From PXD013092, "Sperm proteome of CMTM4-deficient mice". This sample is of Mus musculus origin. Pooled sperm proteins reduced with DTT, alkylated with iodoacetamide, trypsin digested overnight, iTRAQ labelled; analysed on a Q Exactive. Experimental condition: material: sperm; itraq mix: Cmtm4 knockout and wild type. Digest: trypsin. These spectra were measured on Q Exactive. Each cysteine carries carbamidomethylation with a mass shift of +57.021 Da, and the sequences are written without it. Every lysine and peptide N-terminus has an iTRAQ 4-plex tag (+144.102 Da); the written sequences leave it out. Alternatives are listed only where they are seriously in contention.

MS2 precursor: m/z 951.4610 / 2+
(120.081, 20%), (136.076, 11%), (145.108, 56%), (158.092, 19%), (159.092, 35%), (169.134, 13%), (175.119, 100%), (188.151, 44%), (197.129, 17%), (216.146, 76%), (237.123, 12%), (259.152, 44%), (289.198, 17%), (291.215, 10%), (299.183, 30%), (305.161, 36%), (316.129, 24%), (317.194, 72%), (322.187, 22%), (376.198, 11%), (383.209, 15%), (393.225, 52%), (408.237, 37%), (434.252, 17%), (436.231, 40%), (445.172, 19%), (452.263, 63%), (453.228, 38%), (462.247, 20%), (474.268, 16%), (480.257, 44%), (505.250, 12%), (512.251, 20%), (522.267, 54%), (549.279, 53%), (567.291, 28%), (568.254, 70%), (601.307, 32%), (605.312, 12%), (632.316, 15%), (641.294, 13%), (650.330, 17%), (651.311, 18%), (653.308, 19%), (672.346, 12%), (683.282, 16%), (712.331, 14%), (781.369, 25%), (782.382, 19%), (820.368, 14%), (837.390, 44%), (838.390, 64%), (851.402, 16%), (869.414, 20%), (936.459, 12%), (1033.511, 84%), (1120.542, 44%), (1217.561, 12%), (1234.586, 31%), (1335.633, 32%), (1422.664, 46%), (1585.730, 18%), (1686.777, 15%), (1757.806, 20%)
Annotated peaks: 175.119 y1, 322.187 y2, 393.225 y3, 522.267 y4, 651.311 y5, 837.390 y6, 936.459 y7, 1033.511 y8, 1120.542 y9, 1234.586 y10, 1335.633 y11, 1422.664 y12, 1585.730 y13, 1686.777 y14, 216.146 b1, 317.194 b2, 480.257 b3, 567.291 b4, 782.382 b6, 869.414 b7, 158.092 y1-NH3, 305.161 y2-NH3, 376.198 y3-NH3, 820.368 y6-NH3, 1217.561 y10-NH3, 299.183 b2-H2O, 462.247 b3-H2O, 549.279 b4-H2O, 650.330 b5-H2O, 851.402 b7-H2O, 188.151 a1, 289.198 a2, 452.263 a3, 169.134 internal PV-CO, 197.129 internal PV, 316.129 internal WE, 383.209 internal PVW, 445.172 internal WEE, 512.251 internal PVWE, 641.294 internal PVWEE, 712.331 internal PVWEEA, 120.081 F immonium, 136.076 Y immonium, 159.092 W immonium, 145.108 whole tag
Suggested sequence: ATYSTNSPVWEEAFR (very strong)
Modifications: only the fixed ones; Theoretical neutral mass: 1900.9077 Da; Error: -0.1 ppm; Bonds covered: 14 of 14; Protein: Extended synaptotagmin-1 (Esyt1, Q3U7R1); Protein positions: 506-520; Order taken from the database: none